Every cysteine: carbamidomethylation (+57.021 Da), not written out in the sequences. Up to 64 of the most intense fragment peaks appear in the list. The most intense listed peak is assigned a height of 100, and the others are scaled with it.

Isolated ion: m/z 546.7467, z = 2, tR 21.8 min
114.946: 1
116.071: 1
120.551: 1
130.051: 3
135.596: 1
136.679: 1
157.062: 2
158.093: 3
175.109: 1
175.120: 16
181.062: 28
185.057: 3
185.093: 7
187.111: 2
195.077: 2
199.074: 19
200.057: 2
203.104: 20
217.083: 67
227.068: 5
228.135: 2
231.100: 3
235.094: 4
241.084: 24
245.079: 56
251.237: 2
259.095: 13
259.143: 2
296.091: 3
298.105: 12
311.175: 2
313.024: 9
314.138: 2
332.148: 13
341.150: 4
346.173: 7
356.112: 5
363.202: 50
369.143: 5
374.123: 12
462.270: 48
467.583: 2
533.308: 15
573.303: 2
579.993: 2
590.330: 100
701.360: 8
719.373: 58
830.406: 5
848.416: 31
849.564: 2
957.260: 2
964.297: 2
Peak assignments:
y1 +R 175.12
y3 +ST 363.20
y4 +V 462.27
y5 +A 533.31
y6 +G 590.33
y7 +E 719.37
y8 +E 848.42
b2 +DE 245.08
b3 +E 374.12
y1-17 158.09
y2-17 259.14
y3-17 346.17
y6-17 573.30
y7-18 701.36
y8-18 830.41
b2-18 227.07
b3-18 356.11
a2 217.08
int. VS 187.11
int. GAV 228.14
int. EE-28 231.10
int. EE-18 241.08
int. EE 259.10
Best match: DEEEGAVSTR, probability 99%
Modifications: none
Elemental formula: C42H69N13O21
Monoisotopic mass: 1091.4731 Da
Explained intensity: 77%
Bond coverage: 7 of 9
Order not fixed by the main ion series: D1-E2, S8-T9

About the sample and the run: The sample under study is from Homo sapiens. Fragmentation type: HCD.